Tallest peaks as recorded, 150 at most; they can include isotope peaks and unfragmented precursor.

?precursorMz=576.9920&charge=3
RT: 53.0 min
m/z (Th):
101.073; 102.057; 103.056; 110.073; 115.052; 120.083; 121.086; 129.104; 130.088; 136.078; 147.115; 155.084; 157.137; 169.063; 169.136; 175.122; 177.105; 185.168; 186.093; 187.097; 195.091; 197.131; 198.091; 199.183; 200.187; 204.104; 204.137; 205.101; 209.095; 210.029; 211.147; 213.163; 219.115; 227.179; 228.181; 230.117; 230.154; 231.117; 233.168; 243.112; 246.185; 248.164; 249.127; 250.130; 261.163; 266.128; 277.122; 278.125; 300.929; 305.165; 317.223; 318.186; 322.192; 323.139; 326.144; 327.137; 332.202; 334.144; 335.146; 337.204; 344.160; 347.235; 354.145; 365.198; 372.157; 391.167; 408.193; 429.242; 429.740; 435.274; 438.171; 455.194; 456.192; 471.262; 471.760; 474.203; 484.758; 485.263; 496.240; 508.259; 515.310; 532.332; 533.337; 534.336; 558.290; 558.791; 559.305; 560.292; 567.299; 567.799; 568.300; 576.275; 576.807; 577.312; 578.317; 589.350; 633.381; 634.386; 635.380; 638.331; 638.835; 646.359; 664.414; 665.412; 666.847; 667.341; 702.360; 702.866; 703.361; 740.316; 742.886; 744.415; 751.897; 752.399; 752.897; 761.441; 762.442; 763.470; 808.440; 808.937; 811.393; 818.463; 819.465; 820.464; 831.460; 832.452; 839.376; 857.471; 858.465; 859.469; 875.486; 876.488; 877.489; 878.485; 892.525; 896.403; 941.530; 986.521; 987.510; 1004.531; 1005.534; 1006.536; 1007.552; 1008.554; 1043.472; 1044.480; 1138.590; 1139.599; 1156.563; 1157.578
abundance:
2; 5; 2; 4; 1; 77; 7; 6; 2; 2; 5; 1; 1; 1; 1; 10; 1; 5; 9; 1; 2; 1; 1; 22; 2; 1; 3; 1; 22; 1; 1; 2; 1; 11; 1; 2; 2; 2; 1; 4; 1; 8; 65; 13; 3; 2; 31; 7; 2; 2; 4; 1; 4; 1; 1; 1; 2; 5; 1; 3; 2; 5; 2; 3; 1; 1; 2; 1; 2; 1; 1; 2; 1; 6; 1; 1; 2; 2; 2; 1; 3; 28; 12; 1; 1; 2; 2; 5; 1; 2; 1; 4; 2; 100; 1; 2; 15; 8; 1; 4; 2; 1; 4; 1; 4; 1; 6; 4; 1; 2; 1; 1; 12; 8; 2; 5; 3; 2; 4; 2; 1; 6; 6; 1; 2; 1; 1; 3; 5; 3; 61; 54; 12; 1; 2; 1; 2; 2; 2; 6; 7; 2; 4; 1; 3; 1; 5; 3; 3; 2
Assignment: ILVAGHMDEVGFIVTK
Assignment confidence: 99%
Also possible: nothing close
PTMs: none; Formula: C79H129N19O22S; Monoisotopic mass: 1727.9280 Da; Precursor mass error: +15.1 ppm; Matched intensity: 28%; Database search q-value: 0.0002; Measured neutral mass: 1727.954 Da
Fragment ions: 120.08 -> immonium F | 199.18 -> a2 | 751.90 -> y14++ | 227.18 -> b2 | 248.16 -> y2 | 752.40 -> y14++ isotope | 121.09 -> immonium F isotope | 702.36 -> y13++ | 129.10 -> y1-H2O | 147.12 -> y1 | 1138.59 -> y10 | 185.17 -> int(LV-CO) | 102.06 -> immonium E | 347.24 -> y3 | 638.33 -> y11++ | 702.87 -> y13++ isotope | 664.41 -> y6 | 1007.55 -> y9 | 808.44 -> y15++ | 110.07 -> immonium H | 666.85 -> y12++ | 365.20 -> int(VAGH) | 261.16 -> int(FI) | 1139.60 -> y10 isotope | 808.94 -> y15++ isotope | 752.90 -> y14++ 2nd isotope | 130.09 -> y1-NH3 | 638.84 -> y11++ isotope | 266.13 -> int(AGH) | 195.09 -> int(GH) | 213.16 -> int(LV) | 200.19 -> a2 isotope | 892.53 -> y8 | 230.15 -> y2-H2O | 1008.55 -> y9 isotope | 665.41 -> y6 isotope | 205.10 -> int(GF) | 703.36 -> y13++ 2nd isotope | 228.18 -> b2 isotope | 742.89 -> y14-H2O++ | 318.19 -> int(GFI) | 233.17 -> int(FI-CO) | 177.11 -> int(GF-CO)

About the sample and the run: Enzymatic digestion was performed using trypsin. Run on Q Exactive HF-X, fragmented with HCD.